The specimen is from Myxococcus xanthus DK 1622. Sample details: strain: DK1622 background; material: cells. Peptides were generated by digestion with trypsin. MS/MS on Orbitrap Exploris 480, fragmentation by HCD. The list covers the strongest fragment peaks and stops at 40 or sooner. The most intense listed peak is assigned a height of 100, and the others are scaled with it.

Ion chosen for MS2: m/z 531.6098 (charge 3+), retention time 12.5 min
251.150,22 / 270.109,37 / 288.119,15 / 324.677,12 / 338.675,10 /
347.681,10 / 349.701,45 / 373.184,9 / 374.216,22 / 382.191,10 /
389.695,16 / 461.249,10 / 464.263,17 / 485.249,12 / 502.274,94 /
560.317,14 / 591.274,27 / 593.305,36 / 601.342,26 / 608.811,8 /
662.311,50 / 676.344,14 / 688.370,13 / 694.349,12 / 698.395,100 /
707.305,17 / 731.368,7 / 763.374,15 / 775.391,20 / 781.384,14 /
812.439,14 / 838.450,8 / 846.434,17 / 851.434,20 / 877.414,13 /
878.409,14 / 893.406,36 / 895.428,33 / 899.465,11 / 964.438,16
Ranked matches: {"HLVNETSNPVQAQR": "near certain, 99%"}
Formula: C66H109N23O23 | Precursor error: +0.6 ppm | Share of listed intensity explained: 61% | Cleavages seen: 9 of 13 | Protein match: Methyltransferase type 12 domain-containing protein (MXAN_2245, Q1DA57) | Position in protein: 324-337
Peak identities: 698.40 = y6+ | 502.27 = y4+ | 349.70 = y6++ | 593.31 = b5+ | 895.43 = b8+ | 601.34 = y5+ | 251.15 = b2+ | 374.22 = y3+ | 464.26 = b4+ | 763.37 = b7-H2O+ | 781.38 = b7+ | 676.34 = b6-H2O+ | 878.41 = b8-NH3+ | 812.44 = y7+ | 877.41 = b8-H2O+ | 694.35 = b6+ | 485.25 = y4-NH3+ | 899.47 = y8+ | 382.19 = b7-H2O++ | 347.68 = b6++ | 338.68 = b6-H2O++
Further peaks fit a co-eluting peptide: DTALATEADR, charge 2, m/z 531.76; its peaks: 288.12 = b3+ | 591.27 = y5+ | 662.31 = y6+ | 775.39 = y7+ | 846.43 = y8+